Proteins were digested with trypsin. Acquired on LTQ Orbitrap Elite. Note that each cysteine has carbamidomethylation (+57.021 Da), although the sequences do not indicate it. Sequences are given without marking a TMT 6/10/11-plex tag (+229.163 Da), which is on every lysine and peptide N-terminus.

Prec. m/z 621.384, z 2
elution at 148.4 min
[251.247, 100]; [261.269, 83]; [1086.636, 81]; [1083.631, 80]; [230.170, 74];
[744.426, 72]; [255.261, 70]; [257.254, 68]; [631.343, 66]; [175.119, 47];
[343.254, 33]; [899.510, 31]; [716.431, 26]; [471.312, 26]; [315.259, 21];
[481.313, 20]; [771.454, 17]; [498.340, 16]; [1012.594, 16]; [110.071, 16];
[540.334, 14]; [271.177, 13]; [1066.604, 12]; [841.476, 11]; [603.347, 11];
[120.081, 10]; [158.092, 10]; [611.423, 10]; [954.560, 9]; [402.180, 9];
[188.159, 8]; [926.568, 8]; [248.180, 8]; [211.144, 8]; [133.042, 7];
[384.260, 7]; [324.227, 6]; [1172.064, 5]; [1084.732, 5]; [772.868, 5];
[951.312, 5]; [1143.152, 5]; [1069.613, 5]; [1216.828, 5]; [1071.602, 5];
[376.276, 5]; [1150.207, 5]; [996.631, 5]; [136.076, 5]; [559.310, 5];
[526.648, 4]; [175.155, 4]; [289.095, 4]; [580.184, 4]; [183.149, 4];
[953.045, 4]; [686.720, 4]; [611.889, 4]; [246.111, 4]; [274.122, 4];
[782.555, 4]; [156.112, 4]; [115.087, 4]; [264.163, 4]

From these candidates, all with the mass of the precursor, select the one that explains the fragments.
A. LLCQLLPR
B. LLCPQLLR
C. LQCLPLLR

Select C (LQCLPLLR).

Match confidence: 99%
Fragment assignments:
  230.17 cleaved tag
  744.43 b4
  631.34 b3
  175.12 y1
  343.25 b1
  899.51 y7
  716.43 a4
  471.31 b2
  315.26 a1
  481.31 y4-17
  771.45 y6
  498.34 y4
  271.18 y2-17
  841.48 b5
  603.35 a3
  158.09 y1-17
  611.42 y5
  954.56 b6
  402.18 int QCL
  926.57 a6
  133.04 imm(C(cam))
  384.26 y3-17
  324.23 int LPL